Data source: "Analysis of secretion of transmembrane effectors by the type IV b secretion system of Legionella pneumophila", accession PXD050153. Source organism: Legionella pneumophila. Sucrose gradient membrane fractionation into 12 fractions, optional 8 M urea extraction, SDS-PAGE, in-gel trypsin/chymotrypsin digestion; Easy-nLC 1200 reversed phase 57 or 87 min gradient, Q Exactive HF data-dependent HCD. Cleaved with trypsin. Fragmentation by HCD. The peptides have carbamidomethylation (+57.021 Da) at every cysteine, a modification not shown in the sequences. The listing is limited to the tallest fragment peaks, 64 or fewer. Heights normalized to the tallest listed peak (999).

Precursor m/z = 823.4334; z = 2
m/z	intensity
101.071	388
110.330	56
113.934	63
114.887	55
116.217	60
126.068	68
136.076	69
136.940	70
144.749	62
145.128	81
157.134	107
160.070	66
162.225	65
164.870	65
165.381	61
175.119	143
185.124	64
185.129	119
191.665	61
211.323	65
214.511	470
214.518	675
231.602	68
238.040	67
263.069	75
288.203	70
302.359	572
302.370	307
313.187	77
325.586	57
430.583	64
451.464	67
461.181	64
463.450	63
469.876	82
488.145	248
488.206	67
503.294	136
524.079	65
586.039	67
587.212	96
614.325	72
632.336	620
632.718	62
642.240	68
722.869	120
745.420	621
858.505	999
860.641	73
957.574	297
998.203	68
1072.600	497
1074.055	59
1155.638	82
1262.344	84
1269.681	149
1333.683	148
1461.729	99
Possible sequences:
- IAQNM[Oxidation]DVLIENTIR (prob. 0.99)
Formula: C69H120N20O24S
Calculated mass: 1644.8505 Da
Observed mass: 1644.852 Da
Termini: one end was not made by the enzyme
Order taken from the database: I1-A2, N4-M5, N11-T12
Labelled peaks: y7 = 858.51, y6 = 745.42, y5 = 632.34, y9 = 1072.60, Imm-Q = 101.07, y8 = 957.57, y11-64 = 1269.68, y11 = 1333.68, y1 = 175.12, y4 = 503.29, b2 = 185.13, a2 = 157.13, y12 = 1461.73, y10-64 = 1155.64, b3 = 313.19, int(M[Oxidation]D) = 263.07, y5-18 = 614.33, y2 = 288.20, int(AQNM[Oxidation]) = 461.18